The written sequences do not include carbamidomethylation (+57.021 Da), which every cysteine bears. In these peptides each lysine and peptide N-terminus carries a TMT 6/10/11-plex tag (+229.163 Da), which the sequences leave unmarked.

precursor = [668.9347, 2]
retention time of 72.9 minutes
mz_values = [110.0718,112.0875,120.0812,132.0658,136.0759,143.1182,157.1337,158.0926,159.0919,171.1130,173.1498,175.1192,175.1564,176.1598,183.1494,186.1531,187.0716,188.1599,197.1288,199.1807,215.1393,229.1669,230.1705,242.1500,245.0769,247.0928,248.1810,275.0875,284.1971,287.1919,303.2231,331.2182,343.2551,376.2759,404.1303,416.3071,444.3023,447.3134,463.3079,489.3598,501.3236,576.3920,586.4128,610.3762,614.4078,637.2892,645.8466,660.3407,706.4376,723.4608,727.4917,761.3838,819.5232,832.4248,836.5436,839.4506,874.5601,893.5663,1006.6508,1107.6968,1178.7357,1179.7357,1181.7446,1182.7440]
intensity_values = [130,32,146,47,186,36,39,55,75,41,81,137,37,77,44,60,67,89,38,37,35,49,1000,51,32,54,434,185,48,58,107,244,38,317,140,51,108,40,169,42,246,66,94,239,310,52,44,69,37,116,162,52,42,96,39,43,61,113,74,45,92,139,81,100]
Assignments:
| m/z | ion |
|---|---|
| 120.0812 | Imm-F |
| 230.1705 | tag ion |
| 284.1971 | int. LGL |
| 303.2231 | a1 |
| 331.2182 | b1 |
| 376.2759 | y1 |
| 416.3071 | a2 |
| 444.3023 | b2 |
| 463.3079 | y2 |
| 501.3236 | b3 |
| 586.4128 | a4 |
| 610.3762 | y3 |
| 614.4078 | b4 |
| 706.4376 | y4-NH3 |
| 723.4608 | y4 |
| 727.4917 | b5 |
| 819.5232 | y5-NH3 |
| 836.5436 | y5 |
| 874.5601 | b6 |
| 893.5663 | y6 |
| 1006.6508 | y7 |
ID: TLGLIFSK (prob. 99%)
Modifications: only the fixed ones; Precursor error: +1.3 ppm; Cleavages seen: 7 of 7; Protein match: Ornithine carbamoyltransferase (argF, Q935Y4); Protein positions: 41-48; Precursor neutral mass: 1335.855 Da

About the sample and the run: The sample analysed here came from Synechococcus elongatus PCC 7942 = FACHB-805. Proteomic analysis of a Synechococcus elongatus PCC 7942 strain engineered for inducible sucrose secretion, to see how sucrose export changes the proteome. Samples were TMT-labelled and pooled, so the single run holds several conditions mixed together. Conditions of this sample: strain: PCC 7942. The digest was prepared with trypsin. Tandem mass spectra were obtained on Q Exactive HF.